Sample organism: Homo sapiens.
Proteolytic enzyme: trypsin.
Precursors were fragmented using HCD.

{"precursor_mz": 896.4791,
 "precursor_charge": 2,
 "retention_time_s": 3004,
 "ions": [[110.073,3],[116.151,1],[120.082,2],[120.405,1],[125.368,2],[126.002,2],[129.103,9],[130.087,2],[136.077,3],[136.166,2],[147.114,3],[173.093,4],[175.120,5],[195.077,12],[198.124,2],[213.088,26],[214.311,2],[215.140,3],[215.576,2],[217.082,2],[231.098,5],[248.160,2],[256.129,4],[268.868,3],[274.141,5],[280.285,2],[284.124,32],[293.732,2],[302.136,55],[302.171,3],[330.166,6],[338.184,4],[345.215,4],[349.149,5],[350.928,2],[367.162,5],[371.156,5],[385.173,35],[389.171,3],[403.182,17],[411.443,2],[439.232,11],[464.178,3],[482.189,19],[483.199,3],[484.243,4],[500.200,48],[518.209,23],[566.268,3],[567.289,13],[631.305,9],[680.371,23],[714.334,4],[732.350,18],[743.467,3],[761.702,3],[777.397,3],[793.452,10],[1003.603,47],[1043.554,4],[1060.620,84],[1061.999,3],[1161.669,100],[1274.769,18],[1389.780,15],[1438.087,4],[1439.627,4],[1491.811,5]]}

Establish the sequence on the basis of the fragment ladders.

The precursor at m/z 896.4791, charge 2+, has a neutral mass of 1790.944 Da.

The y ladder begins at 19.018 (water plus a proton) and is read from the C-terminus:
y1 175.120: +156.102 = R
y2 338.184: +163.064 = Y
y3 439.232: +101.048 = T
y4 567.289: +128.057 = Q
y5 680.371: +113.082 = L/I
y6 793.452: +113.081 = L/I
y8 1003.603: +210.151 = maybe L/I + P; order not shown
y9 1060.620: +57.017 = G
y10 1161.669: +101.049 = T
y11 1274.769: +113.100 = L/I
y12 1389.780: +115.011 = D
What remains between the final y ion and the whole peptide (MH+)? 402.17 = an open gap

Series: b; read from: N-terminus; start: a proton (1.007):
b2 231.098: +230.091 = maybe E + T, or M + V; order not shown
b3 302.136: +71.038 = A
b4 403.182: +101.046 = T
b5 518.209: +115.027 = D
b6 631.305: +113.096 = L/I
b7 732.350: +101.045 = T

Partial sequence: (230.091 Da)ATDLTG(210.151 Da)LLQTYR. Read L as L or I.

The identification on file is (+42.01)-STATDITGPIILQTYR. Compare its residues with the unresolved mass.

(+42.01)-ST accounts for the 230.091 gap (calc. 230.090).
PI accounts for the 210.151 gap (calc. 210.137).
Whole peptide: calculated 1790.941 Da, measured 1790.944.

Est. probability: 99%
Fragment ions: 136.077 = immonium Y | 173.093 = internal TA | 175.120 = y1 | 213.088 = b2-18 | 215.140 = internal IT | 217.082 = internal TD | 231.098 = b2 | 256.129 = internal TGP | 274.141 = a3 | 284.124 = b3-18 | 302.136 = b3 | 330.166 = internal TDI | 338.184 = y2 | 385.173 = b4-18 | 389.171 = internal TATD | 403.182 = b4 | 439.232 = y3 | 500.200 = b5-18 | 518.209 = b5 | 567.289 = y4 | 631.305 = b6 | 680.371 = y5 | 714.334 = b7-18 | 732.350 = b7 | 793.452 = y6 | 1003.603 = y8 | 1060.620 = y9 | 1161.669 = y10 | 1274.769 = y11 | 1389.780 = y12